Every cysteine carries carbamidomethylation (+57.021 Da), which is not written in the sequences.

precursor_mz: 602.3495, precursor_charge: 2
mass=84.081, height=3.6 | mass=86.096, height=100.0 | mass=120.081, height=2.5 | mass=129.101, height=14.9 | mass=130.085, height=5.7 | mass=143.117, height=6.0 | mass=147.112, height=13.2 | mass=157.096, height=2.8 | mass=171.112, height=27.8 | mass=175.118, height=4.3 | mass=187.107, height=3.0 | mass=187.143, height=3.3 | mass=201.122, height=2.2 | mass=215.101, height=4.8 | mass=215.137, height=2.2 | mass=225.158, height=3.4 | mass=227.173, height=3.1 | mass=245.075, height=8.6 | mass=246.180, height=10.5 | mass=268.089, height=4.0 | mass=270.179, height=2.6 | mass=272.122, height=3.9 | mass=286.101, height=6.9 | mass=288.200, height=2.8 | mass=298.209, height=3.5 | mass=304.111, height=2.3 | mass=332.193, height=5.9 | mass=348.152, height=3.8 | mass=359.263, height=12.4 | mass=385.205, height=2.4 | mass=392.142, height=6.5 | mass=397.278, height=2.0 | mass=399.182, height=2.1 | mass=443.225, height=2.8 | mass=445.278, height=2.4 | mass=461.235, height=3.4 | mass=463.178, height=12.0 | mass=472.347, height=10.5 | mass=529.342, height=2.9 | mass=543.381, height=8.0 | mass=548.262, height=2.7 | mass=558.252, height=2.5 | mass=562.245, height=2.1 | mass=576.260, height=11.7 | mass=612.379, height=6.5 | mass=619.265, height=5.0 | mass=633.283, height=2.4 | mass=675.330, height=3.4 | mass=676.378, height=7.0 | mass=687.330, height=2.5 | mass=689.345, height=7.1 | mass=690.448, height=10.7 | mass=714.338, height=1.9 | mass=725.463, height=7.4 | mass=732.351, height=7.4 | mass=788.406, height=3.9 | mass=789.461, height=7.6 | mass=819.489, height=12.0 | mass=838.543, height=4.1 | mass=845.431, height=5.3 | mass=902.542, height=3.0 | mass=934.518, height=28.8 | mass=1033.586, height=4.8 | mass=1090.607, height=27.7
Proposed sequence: IGVDEFALLVK 0.90
PTMs: none
Chemical formula: C57H94N12O16
Error: -5.5 ppm
Backbone bonds with an ion: 10 of 10
Neutral mass: 1202.684 Da
Order taken from the database: none
Peaks accounted for:
imm. K-NH3: 84.08
imm. L/I: 86.10
imm. F: 120.08
y1-H2O: 129.10
y1-NH3: 130.09
a2: 143.12
y1: 147.11
int. GV: 157.10
b2: 171.11
int. VD-CO: 187.11
int. VD: 215.10
int. LL: 227.17
int. DE: 245.08
y2: 246.18
b3: 270.18
int. GVD: 272.12
int. ALL: 298.21
int. FAL: 332.19
int. EFA: 348.15
y3: 359.26
b4: 385.21
int. DEF: 392.14
int. ALLV: 397.28
int. FALL: 445.28
int. EFAL: 461.24
int. DEFA: 463.18
y4: 472.35
y5: 543.38
y6: 690.45
b7-H2O: 714.34
b7: 732.35
y7: 819.49
b8: 845.43
y8: 934.52
y9: 1033.59
y10: 1090.61

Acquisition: Material from Danio rerio was analysed. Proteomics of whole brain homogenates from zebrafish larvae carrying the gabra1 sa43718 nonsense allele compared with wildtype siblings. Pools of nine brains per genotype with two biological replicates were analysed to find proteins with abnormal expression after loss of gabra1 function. The proteins underwent trypsin digestion. Which instrument? Q Exactive.